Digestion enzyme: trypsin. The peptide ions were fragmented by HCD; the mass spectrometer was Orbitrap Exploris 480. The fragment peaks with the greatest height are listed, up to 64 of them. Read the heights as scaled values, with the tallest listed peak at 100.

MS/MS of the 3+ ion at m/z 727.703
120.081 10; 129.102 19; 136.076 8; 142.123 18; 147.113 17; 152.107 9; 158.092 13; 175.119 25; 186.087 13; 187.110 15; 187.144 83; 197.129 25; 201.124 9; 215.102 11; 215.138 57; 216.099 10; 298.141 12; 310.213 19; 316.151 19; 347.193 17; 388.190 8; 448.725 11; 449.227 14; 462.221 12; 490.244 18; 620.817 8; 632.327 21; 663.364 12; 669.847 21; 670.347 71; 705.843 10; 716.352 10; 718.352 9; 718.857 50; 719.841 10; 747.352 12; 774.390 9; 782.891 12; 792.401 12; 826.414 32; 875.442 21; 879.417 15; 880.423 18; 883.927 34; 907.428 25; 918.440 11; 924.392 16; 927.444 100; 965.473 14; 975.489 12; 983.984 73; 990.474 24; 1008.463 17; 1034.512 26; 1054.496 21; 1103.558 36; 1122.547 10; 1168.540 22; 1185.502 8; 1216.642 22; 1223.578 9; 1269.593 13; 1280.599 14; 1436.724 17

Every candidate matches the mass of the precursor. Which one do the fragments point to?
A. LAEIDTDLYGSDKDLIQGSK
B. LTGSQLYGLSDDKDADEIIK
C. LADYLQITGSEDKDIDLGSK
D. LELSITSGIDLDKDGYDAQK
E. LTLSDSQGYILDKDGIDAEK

Answer: E

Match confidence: almost certain
Explained peaks: 129.102 -> y1-18, 136.076 -> Imm-Y, 147.113 -> y1, 158.092 -> internal QG-28, 186.087 -> internal QG, 187.144 -> a2, 197.129 -> b2-18, 201.124 -> internal LS, 215.138 -> b2, 216.099 -> internal SQ, 298.141 -> internal LSD-18, 310.213 -> b3-18, 316.151 -> internal LSD, 347.193 -> y3, 462.221 -> y4, 632.327 -> y6, 747.352 -> y7, 774.390 -> y14-17^2, 782.891 -> y14^2, 826.414 -> y15^2, 875.442 -> y8, 883.927 -> y16^2, 918.440 -> y17-18^2, 927.444 -> y17^2, 983.984 -> y18^2, 990.474 -> y9, 1034.512 -> y19^2, 1103.558 -> y10, 1216.642 -> y11, 1436.724 -> y13